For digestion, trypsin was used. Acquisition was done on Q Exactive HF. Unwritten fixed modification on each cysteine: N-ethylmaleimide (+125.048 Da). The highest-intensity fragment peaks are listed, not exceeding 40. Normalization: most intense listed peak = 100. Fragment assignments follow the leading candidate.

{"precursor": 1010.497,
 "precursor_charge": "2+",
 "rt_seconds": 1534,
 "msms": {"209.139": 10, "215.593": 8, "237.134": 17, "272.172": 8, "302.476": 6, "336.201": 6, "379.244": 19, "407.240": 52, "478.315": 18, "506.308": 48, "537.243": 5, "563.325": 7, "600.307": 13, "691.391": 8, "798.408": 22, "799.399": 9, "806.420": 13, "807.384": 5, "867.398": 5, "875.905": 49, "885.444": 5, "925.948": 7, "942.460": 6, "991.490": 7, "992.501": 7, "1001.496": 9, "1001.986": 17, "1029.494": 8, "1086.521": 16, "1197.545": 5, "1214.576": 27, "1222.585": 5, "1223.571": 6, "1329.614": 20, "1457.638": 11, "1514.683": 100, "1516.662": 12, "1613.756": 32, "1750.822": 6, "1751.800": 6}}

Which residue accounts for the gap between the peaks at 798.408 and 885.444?
The observed gap, 87.036, agrees with the residue mass of serine (S), 87.032.

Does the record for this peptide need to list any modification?
No, nothing to report.

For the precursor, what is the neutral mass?
2018.979 Da, i.e. (m/z − 1.00728) × 2.

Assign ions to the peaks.
272.172 is y2 | 600.307 is y6 | 798.408 is y8 | 885.444 is y9 | 942.460 is y10 | 1029.494 is y11 | 1086.521 is y12 | 1214.576 is y13 | 1329.614 is y14 | 1457.638 is y15 | 1514.683 is y16 | 1613.756 is y17 | 807.384 is y17(2+) | 1750.822 is y18 | 875.905 is y18(2+) | 407.240 is b4 | 506.308 is b5 | 563.325 is b6 | 691.391 is b7 | 806.420 is b8 | 991.490 is b10 | 1222.585 is b13 | 1197.545 is y13-17 | 867.398 is y18-17(2+) | 379.244 is a4 | 478.315 is a5 | 1001.496 is p-18(2+) | 1001.986 is p-17(2+) | 209.139 is int VH-28 | 237.134 is int VH | 336.201 is int VHV | 992.501 is b10 isotope

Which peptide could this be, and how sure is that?
GLVHVGQDQGSGSPTGPSSPR
Assignment confidence: 99%
Next best: none

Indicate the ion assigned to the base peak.
Peak at m/z 1514.683, assigned y16: the last 16 residues (GQDQGSGSPTGPSSPR), charge 1+.

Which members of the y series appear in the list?
y2, y6, y8, y9, y10, y11, y12, y13, y14, y15, y16, y17 and y18.